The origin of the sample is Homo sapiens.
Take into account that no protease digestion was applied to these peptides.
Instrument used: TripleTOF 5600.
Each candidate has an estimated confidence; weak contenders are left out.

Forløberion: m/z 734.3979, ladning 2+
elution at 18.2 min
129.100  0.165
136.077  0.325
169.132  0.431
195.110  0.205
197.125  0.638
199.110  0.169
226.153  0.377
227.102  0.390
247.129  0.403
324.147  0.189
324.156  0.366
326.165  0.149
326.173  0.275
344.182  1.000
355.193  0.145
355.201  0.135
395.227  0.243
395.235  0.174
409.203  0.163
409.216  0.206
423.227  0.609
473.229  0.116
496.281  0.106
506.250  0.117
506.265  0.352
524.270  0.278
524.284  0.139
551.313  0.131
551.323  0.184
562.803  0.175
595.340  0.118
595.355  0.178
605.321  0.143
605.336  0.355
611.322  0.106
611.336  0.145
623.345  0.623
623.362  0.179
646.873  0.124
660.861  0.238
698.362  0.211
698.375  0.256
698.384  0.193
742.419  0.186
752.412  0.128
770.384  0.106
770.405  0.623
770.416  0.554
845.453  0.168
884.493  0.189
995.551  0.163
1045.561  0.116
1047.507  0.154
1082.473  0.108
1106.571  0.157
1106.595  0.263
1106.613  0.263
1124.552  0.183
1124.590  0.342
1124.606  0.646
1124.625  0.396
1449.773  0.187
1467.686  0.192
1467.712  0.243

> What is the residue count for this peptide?
It has 13 residues.

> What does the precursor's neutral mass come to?
Take the m/z, subtract 1.00728, multiply what remains by 2, and you get 1466.781 Da.

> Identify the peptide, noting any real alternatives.
PPEVTVFPKEPVE
How sure: 0.99

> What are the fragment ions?
mz,ion
169.132,internal-PV-CO
195.110,b2
197.125,internal-PV
199.110,internal-PE-CO
226.153,internal-PK
227.102,internal-PE
247.129,y2
324.156,b3
326.173,y3-H2O
344.182,y3
355.201,internal-PKE
395.227,a4
423.227,b4
473.229,y4
496.281,a5
506.265,b5-H2O
524.270,b5
551.323,internal-PKEPV
562.803,b10²⁺
595.340,a6
605.336,b6-H2O
611.336,b11²⁺
623.345,b6
660.861,b12²⁺
698.375,y6
742.419,a7
752.412,b7-H2O
770.405,b7
845.453,y7
995.551,b9
1045.561,y9
1106.595,b10-H2O
1124.606,b10

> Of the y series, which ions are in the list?
y2, y3, y4, y6, y7 and y9.

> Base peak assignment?
The identity of the m/z 344.182 peak is y3: the last 3 residues (PVE), charge 1+.